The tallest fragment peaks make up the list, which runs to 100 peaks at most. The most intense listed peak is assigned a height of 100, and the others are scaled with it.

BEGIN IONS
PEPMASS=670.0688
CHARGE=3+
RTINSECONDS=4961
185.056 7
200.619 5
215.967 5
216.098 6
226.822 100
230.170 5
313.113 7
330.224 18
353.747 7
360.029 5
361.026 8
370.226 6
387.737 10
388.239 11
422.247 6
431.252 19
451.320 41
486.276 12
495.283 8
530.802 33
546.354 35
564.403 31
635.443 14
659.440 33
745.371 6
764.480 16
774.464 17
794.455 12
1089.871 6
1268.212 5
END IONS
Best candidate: (tmtpro)-GALIDSQAAIEALK(tmtpro)
Certainty: secure
Could also be: none
Modifications: a TMTpro tag on the N-terminus and a TMTpro tag on K14
Chemical formula: C77[13C]14H156N18[15N]4O27
Monoisotopic mass: 2007.1861 Da
Precursor error: -0.8 ppm
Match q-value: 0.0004
Observed mass: 2007.185 Da
Matched peaks: 451.320 [y1+], 546.354 [b3+], 564.403 [y2+], 635.443 [y3+], 659.440 [b4+], 764.480 [y4+], 774.464 [b5+]

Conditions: Proteins were proteolysed with trypsin. Data were collected on Orbitrap Fusion Lumos.